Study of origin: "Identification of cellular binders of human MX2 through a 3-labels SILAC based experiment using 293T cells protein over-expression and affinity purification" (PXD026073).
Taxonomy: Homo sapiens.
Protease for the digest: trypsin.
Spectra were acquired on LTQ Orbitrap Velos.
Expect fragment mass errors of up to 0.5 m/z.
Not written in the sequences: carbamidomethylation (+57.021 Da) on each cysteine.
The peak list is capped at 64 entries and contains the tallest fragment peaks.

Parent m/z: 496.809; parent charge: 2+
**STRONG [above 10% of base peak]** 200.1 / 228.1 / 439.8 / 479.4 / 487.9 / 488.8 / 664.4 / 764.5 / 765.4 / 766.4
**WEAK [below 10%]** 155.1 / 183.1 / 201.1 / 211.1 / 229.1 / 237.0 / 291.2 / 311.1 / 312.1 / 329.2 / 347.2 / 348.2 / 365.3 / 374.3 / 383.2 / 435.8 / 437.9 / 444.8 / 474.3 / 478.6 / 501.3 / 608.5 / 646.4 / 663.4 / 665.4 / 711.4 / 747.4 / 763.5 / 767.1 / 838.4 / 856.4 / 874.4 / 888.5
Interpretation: NLTYPLK[Label:13C(6)15N(2)]K[Label:13C(6)15N(2)] (0.99)
Modifications: a heavy SILAC label on K7 and a heavy SILAC label on K8
Formula: C34[13C]12H77N7[15N]4O12
Calculated mass: 991.6037 Da
Cleavages seen: 6 of 7
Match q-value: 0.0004
Protein: Interferon-induced GTP-binding protein Mx2 (MX2, P20592)
Residues: 313-320
Species: Homo sapiens
Measured neutral mass: 991.603 Da
What each peak is: {"155.1": "y1", "200.1": "a2", "211.1": "b2-NH3", "228.1": "b2", "291.2": "y2", "311.1": "b3-H2O", "329.2": "b3", "383.2": "y6++", "439.8": "y7++", "474.3": "b4-H2O", "487.9": "precursor-H2O++", "501.3": "y4", "664.4": "y5", "665.4": "y5 isotope", "747.4": "y6-H2O", "765.4": "y6", "766.4": "y6 isotope", "838.4": "b7"}